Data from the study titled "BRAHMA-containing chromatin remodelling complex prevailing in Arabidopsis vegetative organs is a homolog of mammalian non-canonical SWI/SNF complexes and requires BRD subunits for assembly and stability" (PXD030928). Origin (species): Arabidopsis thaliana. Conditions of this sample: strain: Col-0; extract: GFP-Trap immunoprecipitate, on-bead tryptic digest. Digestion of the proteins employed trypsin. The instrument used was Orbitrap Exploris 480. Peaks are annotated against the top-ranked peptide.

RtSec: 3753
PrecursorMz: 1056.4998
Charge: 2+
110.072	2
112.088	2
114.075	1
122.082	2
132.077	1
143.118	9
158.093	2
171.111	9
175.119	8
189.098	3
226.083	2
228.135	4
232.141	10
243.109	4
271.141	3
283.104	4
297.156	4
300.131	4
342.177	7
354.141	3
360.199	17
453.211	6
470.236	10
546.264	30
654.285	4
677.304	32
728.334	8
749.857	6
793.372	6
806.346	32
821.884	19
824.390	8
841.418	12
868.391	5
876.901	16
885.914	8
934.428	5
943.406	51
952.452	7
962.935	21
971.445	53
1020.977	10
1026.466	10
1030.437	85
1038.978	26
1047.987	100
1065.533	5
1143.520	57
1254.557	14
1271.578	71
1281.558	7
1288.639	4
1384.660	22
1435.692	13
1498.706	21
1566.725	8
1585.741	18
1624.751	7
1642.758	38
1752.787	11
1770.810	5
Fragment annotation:
ion	m/z
y1	175.119
y2	232.141
y3	360.199
y5	546.264
y6	677.304
y7	806.346
y8	943.406
y9	1030.437
y10	1143.520
y11	1271.578
y12	1384.660
y13	1498.706
y13^2	749.857
y14	1585.741
y14^2	793.372
y15	1642.758
y15^2	821.884
y16	1770.810
y16^2	885.914
y18^2	971.445
y19^2	1020.977
b2	171.111
b3	228.135
b4	342.177
b5	470.236
b8	728.334
b9	841.418
b14	1435.692
b15	1566.725
b17	1752.787
b17^2	876.901
y1-NH3	158.093
y11-NH3	1254.557
y15-H2O	1624.751
y17-NH3^2	934.428
y18-NH3^2	962.935
b5-NH3	453.211
b9-NH3	824.390
b10-NH3	952.452
b11-NH3	1065.533
b13-H2O	1288.639
b17-NH3^2	868.391
a2	143.118
parent-NH3^2	1047.987
internal NQ	243.109
internal VGN	271.141
internal GNQ	300.131
internal SHE	354.141
immonium H	110.072
immonium R-NH3	112.088
Call: AVGNQGSNIQLSHEMGEQGR
How sure: 99%
Modifications: none | Theoretical neutral mass: 2110.9814 Da | Error: +1.7 ppm | Explained intensity: 93% | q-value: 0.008